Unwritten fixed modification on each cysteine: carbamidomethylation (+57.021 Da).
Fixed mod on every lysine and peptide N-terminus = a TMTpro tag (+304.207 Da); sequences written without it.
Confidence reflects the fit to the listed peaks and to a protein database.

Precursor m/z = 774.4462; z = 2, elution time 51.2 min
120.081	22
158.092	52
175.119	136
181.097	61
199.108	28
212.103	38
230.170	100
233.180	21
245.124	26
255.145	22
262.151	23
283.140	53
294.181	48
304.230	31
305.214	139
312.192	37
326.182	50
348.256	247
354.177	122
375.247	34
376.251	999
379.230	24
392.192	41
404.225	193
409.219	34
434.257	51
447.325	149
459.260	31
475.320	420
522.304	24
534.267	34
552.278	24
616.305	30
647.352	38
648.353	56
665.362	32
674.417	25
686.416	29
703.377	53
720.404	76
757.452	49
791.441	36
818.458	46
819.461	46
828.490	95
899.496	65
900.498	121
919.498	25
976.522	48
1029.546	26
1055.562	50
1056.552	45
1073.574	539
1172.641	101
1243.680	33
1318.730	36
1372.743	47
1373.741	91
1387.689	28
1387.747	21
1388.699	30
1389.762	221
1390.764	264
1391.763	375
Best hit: AVPGGAAPTIFSR
P(correct): 99%
Mass error: -0.9 ppm
Matched intensity: 64%
Bonds covered: 11 of 12
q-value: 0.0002
Observed mass: 1546.878 Da
Annotation: 175.119 [y1] | 262.151 [y2] | 409.219 [y3] | 522.304 [y4] | 720.404 [y6] | 791.441 [y7] | 919.498 [y9] | 976.522 [y10] | 1073.574 [y11] | 1172.641 [y12] | 376.251 [b1] | 475.320 [b2] | 686.416 [b5] | 757.452 [b6] | 828.490 [b7] | 158.092 [y1-NH3] | 245.124 [y2-NH3] | 392.192 [y3-NH3] | 703.377 [y6-NH3] | 1055.562 [y11-H2O] | 1056.552 [y11-NH3] | 348.256 [a1] | 447.325 [a2] | 181.097 [int PT-H2O] | 199.108 [int PT] | 212.103 [int PGG] | 283.140 [int PGGA] | 294.181 [int PTI-H2O] | 312.192 [int PTI] | 354.177 [int PGGAA] | 459.260 [int PTIF] | 120.081 [Imm-F] | 305.214 [cleaved tag]

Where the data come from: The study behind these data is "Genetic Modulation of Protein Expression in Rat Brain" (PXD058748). The sample comes from Rattus norvegicus. Sample conditions: material: whole brain. Proteolysis: trypsin. Acquisition details: instrument Orbitrap Fusion, fragmentation HCD.